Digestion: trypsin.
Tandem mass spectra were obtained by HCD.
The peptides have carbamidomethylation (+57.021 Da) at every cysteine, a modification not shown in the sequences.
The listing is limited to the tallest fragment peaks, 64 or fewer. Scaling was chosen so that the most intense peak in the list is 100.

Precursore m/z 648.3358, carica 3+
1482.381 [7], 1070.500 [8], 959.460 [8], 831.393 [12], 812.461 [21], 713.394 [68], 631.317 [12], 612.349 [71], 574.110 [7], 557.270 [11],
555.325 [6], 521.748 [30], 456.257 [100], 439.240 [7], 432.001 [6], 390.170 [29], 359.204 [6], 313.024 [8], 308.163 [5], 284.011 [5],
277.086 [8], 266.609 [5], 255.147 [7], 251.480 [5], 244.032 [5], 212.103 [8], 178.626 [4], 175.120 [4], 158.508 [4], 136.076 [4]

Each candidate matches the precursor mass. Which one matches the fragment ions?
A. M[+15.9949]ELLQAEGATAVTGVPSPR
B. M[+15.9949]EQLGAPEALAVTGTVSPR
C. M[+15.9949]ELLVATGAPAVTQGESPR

A, i.e. M[+15.9949]ELLQAEGATAVTGVPSPR. Number of matched b and y ions: 12 for A, 4 for B and 4 for C.

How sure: very strong, 99%
Assigned peaks: 175.120 y1; 255.147 y2-NH3; 277.086 b2; 359.204 y3; 390.170 b3; 456.257 y4; 555.325 y5; 612.349 y6; 631.317 b5; 713.394 y7; 812.461 y8; 831.393 b7; 959.460 b9